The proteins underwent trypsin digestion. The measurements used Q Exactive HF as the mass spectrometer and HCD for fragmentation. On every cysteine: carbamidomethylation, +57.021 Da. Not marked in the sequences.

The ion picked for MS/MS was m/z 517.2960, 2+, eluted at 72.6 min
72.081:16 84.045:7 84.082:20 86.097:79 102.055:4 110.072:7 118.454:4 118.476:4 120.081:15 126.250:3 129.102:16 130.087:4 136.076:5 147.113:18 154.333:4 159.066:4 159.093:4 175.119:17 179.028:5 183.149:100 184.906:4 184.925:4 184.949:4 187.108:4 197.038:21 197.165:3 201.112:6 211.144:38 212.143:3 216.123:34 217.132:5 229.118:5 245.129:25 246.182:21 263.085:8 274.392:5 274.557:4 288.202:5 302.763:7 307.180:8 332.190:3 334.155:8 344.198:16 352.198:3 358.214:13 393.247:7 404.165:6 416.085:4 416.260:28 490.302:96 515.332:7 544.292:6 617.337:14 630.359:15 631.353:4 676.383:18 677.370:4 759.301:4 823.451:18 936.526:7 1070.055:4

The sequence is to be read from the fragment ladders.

For precursor m/z 517.2960 and charge 2+: neutral mass 1032.577 Da.

y series read C-terminus first; origin at water plus a proton (19.018):
y1 147.113: +128.095 = K
y2 246.182: +99.069 = V
y3 393.247: +147.065 = F
y4 490.302: +97.055 = P
y5 676.383: +186.081 = W
y6 823.451: +147.068 = F
y7 936.526: +113.075 = L/I
Step from the last y ion to MH+: 97.06 = P

b series, N-terminal end first, starting from the mass of a proton (1.007):
b2 211.144: +210.137 = a mass that would fit L/I + P
b3 358.214: +147.070 = F
b4 544.292: +186.078 = W

Spectrum assigned to PLFWPFVK (calc. 1032.580 Da). The masses do not tell L from I, so that choice is not read from the ladders.

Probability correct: 99%
Annotation: imm V 72.081, imm K-NH3 84.082, imm L/I 86.097, imm F 120.081, y1-H2O 129.102, y1-NH3 130.087, y1 147.113, imm W 159.093, a2 183.149, b2 211.144, int. PF-CO 217.132, int. PF 245.129, y2 246.182, int. FW 334.155, int. PFV 344.198, b3 358.214, y3 393.247, y4 490.302, b4 544.292, y5 676.383, y6 823.451, y7 936.526